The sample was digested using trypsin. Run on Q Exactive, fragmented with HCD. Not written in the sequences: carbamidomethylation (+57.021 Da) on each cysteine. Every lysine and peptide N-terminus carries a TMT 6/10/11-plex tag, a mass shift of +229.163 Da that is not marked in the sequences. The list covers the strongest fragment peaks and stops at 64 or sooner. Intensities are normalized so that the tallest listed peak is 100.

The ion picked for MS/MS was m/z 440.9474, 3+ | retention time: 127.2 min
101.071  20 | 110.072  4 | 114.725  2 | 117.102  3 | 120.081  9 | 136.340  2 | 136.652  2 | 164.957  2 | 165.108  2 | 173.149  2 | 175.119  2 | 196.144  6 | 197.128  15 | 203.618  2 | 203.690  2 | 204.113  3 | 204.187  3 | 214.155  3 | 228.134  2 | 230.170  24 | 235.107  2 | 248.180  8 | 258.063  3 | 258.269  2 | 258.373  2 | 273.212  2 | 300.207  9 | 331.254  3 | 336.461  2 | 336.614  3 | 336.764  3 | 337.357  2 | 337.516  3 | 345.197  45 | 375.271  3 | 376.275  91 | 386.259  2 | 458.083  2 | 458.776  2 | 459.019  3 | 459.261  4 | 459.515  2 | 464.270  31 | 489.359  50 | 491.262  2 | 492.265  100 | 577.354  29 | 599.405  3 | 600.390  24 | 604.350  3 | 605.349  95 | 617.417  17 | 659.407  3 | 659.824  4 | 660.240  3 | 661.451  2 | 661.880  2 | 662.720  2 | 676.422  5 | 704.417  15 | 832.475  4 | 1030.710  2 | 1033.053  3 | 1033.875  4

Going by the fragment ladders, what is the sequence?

The precursor at m/z 440.9474, charge 3+, has a neutral mass of 1319.820 Da.

y series, C-terminal residue first, counted from water plus a proton (19.018):
y1 376.275: +357.257 = K(+229.16)
y2 489.359: +113.084 = L/I
y3 617.417: +128.058 = Q
From the last y ion to the whole peptide (MH+): 703.41 = residues left unassigned

Take a proton (1.007) as the start and read the b series from the N-terminus:
b1 345.197: +344.190 = D with the terminal +229.16
b2 492.265: +147.068 = F
b3 605.349: +113.084 = L/I
b4 704.417: +99.068 = V
b5 832.475: +128.058 = Q
Step from the final b ion to the whole peptide (MH+ - H2O): 470.34 = a mass that would fit K(+229.16) + L/I

We match the spectrum to DFLVQIK, calculated mass 1319.822 Da. Telling L from I takes more than these masses.

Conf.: very high, 99%
Explained peaks:
101.071,imm Q
120.081,imm F
228.134,internal-VQ
230.170,cleaved tag
345.197,b1
376.275,y1
464.270,a2
489.359,y2
492.265,b2
577.354,a3
599.405,y3-H2O
600.390,y3-NH3
605.349,b3
617.417,y3
676.422,a4
704.417,b4
832.475,b5